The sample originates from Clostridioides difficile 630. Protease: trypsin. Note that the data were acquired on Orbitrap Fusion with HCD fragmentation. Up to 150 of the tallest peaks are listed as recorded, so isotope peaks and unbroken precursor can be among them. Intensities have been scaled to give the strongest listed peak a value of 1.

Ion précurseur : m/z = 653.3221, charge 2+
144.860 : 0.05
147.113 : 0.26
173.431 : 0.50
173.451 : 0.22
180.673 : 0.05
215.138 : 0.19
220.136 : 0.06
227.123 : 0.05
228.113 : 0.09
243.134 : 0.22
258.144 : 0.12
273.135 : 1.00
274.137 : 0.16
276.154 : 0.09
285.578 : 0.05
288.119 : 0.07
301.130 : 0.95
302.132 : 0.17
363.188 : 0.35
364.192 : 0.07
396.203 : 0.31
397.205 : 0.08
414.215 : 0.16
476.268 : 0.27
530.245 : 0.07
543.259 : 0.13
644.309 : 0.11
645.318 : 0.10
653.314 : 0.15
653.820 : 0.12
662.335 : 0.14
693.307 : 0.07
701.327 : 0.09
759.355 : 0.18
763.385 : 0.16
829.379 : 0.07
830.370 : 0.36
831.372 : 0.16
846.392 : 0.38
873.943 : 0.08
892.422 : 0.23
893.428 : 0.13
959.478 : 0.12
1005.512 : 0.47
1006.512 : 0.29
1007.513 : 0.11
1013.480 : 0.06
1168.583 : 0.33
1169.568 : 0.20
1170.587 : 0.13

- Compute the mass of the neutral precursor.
  Taking the proton mass 1.00728 off the m/z and then multiplying by 2 gives 1304.630 Da.

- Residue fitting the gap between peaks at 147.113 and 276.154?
  Peak-to-peak difference 129.041; matches glutamate (E), residue mass 129.043.

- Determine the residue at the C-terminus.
  It is lysine (K).

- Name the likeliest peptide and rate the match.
  HYLETGEISEK
Confidence in the match: 99%

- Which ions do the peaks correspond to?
  147.113 = y1; 215.138 = internal LE-CO; 243.134 = internal LE; 258.144 = y2-H2O; 273.135 = a2; 274.137 = a2 M+1; 276.154 = y2; 288.119 = internal ETG; 301.130 = b2; 302.132 = b2 M+1; 363.188 = y3; 364.192 = y3 M+1; 396.203 = b3-H2O; 397.205 = b3-H2O M+1; 414.215 = b3; 476.268 = y4; 543.259 = b4; 644.309 = b5; 662.335 = y6; 701.327 = b6; 763.385 = y7; 830.370 = b7; 831.372 = b7 M+1; 892.422 = y8; 893.428 = y8 M+1; 1005.512 = y9; 1006.512 = y9 M+1; 1007.513 = y9 M+2; 1168.583 = y10

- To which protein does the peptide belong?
  Glycoside hydrolase, family 4 (CD630_25090, Q182J3), residues 311 to 321.

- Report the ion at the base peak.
  m/z 273.135 represents a2, namely the first 2 residues (HY), charge 1+, minus CO.

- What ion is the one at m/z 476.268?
  The signal at m/z 476.268 corresponds to y4, namely the last 4 residues (ISEK), charge 1+.